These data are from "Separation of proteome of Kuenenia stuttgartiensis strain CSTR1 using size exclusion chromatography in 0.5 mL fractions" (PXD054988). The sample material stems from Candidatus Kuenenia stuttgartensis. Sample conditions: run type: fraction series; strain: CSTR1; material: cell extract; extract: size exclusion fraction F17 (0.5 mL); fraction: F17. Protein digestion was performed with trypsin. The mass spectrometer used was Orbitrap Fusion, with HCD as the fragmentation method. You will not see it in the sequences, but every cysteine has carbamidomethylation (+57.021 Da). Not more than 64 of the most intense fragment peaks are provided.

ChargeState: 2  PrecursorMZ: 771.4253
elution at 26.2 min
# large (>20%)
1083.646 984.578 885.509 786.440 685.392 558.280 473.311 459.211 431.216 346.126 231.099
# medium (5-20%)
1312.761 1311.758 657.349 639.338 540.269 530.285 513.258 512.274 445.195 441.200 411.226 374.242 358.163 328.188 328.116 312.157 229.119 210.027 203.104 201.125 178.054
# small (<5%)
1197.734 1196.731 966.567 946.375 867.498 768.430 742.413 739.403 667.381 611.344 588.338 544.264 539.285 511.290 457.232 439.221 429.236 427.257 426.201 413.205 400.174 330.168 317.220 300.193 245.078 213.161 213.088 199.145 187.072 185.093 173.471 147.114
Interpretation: TEDLVVVTPDVGGIK
Conf.: secure, 99%
Runners-up: none found
Modifications: none
Monoisotopic mass: 1540.8348 Da
Explained intensity: 89%
Backbone bonds with an ion: 12 of 14
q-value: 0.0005
Protein: Ribose-phosphate pyrophosphokinase (PrsA, Q1Q7H2)
Location: 169-183
Precursor neutral mass: 1540.836 Da
Explained peaks:
147.114,y1
199.145,internal VV
201.125,internal VT
203.104,a2
213.088,b2-H2O
213.161,internal LV
229.119,internal DL
231.099,b2
245.078,internal ED
300.193,y3-NH3
312.157,internal PDV
317.220,y3
328.116,b3-H2O
328.188,internal DLV
346.126,b3
358.163,internal EDL
374.242,y4
413.205,internal VTPD
426.201,internal PDVGG
427.257,internal DLVV
431.216,a4
441.200,b4-H2O
457.232,internal EDLV
459.211,b4
473.311,y5
530.285,a5
539.285,internal PDVGGI
540.269,b5-H2O
558.280,b5
588.338,y6
639.338,b6-H2O
657.349,b6
667.381,y7-H2O
685.392,y7
768.430,y8-H2O
786.440,y8
867.498,y9-H2O
885.509,y9
966.567,y10-H2O
984.578,y10
1083.646,y11
1196.731,y12
1197.734,y12 iso1
1311.758,y13
1312.761,y13 iso1